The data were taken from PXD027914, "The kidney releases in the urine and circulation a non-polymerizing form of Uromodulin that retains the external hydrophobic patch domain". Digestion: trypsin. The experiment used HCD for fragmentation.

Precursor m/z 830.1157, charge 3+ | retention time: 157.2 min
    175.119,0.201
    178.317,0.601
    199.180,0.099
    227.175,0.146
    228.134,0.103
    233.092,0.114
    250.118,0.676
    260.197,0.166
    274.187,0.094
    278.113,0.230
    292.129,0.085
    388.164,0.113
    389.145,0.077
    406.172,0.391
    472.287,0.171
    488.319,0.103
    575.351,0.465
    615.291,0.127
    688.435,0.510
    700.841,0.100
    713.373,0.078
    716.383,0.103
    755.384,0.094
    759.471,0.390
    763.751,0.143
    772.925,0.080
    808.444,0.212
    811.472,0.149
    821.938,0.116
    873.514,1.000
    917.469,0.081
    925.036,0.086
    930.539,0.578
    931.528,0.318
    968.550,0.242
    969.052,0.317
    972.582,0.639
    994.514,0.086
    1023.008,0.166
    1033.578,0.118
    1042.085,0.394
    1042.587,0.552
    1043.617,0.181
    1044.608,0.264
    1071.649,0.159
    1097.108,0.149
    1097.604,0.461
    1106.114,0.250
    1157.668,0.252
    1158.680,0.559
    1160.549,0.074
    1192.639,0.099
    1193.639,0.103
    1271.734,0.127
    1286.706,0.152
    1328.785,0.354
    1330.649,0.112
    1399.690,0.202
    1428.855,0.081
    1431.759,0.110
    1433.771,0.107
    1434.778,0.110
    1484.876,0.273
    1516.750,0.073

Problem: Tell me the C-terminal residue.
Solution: Arginine, written R.

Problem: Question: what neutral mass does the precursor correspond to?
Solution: That works out to 2487.325 Da: (m/z − 1.00728) × 3.

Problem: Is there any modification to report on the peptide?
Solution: No, none.

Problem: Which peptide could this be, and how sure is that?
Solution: NYQFSGGLHGVGISVVNALSTLVR
ID confidence: 99%

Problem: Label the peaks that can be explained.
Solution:
| m/z | ion |
|---|---|
| 175.119 | y1 |
| 274.187 | y2 |
| 488.319 | y4 |
| 575.351 | y5 |
| 688.435 | y6 |
| 759.471 | y7 |
| 873.514 | y8 |
| 972.582 | y9 |
| 1071.649 | y10 |
| 1158.680 | y11 |
| 1328.785 | y13 |
| 1484.876 | y15 |
| 811.472 | y16++ |
| 925.036 | y19++ |
| 968.550 | y20++ |
| 1042.085 | y21++ |
| 1106.114 | y22++ |
| 278.113 | b2 |
| 406.172 | b3 |
| 1160.549 | b11 |
| 1330.649 | b13 |
| 1516.750 | b15 |
| 1033.578 | y21-NH3++ |
| 1097.108 | y22-H2O++ |
| 1097.604 | y22-NH3++ |
| 388.164 | b3-H2O |
| 389.145 | b3-NH3 |
| 250.118 | a2 |
| 228.134 | int. GGL |
| 292.129 | int. YQ |
| 969.052 | y20++ isotope |
| 1042.587 | y21++ isotope |

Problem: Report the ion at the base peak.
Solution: The peak at m/z 873.514 is y8: the last 8 residues (NALSTLVR), charge 1+.